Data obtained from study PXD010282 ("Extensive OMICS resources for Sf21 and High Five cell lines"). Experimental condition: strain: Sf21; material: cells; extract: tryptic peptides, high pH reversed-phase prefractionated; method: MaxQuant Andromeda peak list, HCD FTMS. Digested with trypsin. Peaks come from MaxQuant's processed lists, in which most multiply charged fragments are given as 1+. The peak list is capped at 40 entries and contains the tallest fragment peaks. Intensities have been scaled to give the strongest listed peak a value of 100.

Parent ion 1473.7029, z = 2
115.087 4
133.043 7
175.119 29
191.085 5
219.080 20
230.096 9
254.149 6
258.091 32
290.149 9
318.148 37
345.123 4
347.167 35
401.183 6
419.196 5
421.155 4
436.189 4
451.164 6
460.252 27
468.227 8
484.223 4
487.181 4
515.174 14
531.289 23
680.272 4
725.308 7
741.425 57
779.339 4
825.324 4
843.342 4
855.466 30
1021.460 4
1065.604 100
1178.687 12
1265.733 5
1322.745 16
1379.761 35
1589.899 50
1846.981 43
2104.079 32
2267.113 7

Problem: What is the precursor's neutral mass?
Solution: Multiplying (m/z − 1.00728) by 2 gives a neutral mass of 2945.391 Da.

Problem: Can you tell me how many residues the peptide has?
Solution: 27 residues long.

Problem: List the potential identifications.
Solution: M(+15.99)AVTTC(+57.02)YPC(+57.02)PC(+57.02)PLGGSLPINPLALGDR, 0.99

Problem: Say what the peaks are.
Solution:
- imm C(cam), 133.04
- y1, 175.12
- a2, 191.09
- b2, 219.08
- int(PC(+57.02)-28), 230.10
- b3-64, 254.15
- int(PC(+57.02)), 258.09
- y2, 290.15
- b3, 318.15
- y3, 347.17
- b4-18, 401.18
- b4, 419.20
- int(C(+57.02)YP), 421.16
- y4, 460.25
- int(PC(+57.02)PL), 468.23
- int(PC(+57.02)PC(+57.02)), 515.17
- y5, 531.29
- b6, 680.27
- int(PC(+57.02)PC(+57.02)PL), 725.31
- y7, 741.43
- b7-64, 779.34
- b7-18, 825.32
- b7, 843.34
- y8, 855.47
- y10, 1065.60
- y11, 1178.69
- y13, 1322.75
- y14, 1379.76
- y16, 1589.90
- y18, 1846.98
- y20, 2104.08
- y21, 2267.11

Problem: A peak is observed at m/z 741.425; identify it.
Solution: m/z 741.425 is assigned as y7, that is, the last 7 residues (PLALGDR), charge 1+.

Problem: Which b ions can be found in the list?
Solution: b2, b3, b4, b6 and b7.

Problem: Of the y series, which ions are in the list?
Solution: y1, y2, y3, y4, y5, y7, y8, y10, y11, y13, y14, y16, y18, y20 and y21.